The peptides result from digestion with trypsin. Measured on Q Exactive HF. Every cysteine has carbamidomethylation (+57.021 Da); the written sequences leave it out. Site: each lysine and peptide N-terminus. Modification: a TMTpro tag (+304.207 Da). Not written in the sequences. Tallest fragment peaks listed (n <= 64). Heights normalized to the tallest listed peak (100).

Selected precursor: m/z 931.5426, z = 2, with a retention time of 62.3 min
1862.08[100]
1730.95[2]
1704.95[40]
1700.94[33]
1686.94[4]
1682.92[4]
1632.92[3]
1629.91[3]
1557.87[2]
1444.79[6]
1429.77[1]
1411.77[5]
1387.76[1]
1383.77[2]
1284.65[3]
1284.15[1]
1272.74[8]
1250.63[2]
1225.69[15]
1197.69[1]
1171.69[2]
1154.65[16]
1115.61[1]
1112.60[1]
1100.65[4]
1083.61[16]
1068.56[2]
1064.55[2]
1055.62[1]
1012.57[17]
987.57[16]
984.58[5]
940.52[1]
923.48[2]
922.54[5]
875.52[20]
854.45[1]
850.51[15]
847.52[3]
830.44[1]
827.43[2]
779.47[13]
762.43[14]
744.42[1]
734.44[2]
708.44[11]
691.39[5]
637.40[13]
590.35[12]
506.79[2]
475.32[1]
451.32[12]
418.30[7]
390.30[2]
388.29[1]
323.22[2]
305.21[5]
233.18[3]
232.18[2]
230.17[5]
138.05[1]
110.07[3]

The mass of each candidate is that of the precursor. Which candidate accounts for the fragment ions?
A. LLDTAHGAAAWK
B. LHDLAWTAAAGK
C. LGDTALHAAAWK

C: LGDTALHAAAWK.

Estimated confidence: 0.99
Fragment assignments: 110.07 H immonium; 305.21 whole tag; 390.30 a1; 418.30 b1; 451.32 y1; 475.32 b2; 506.79 b7++; 590.35 b3; 637.40 y2; 691.39 b4; 708.44 y3; 734.44 a5; 744.42 b5-H2O; 762.43 b5; 779.47 y4; 847.52 a6; 850.51 y5; 875.52 b6; 922.54 p-H2O++; 984.58 a7; 987.57 y6; 1012.57 b7; 1055.62 a8; 1083.61 b8; 1100.65 y7; 1154.65 b9; 1171.69 y8; 1197.69 a10; 1225.69 b10; 1272.74 y9; 1383.77 a11; 1387.76 y10; 1411.77 b11; 1444.79 y11; 1862.08 p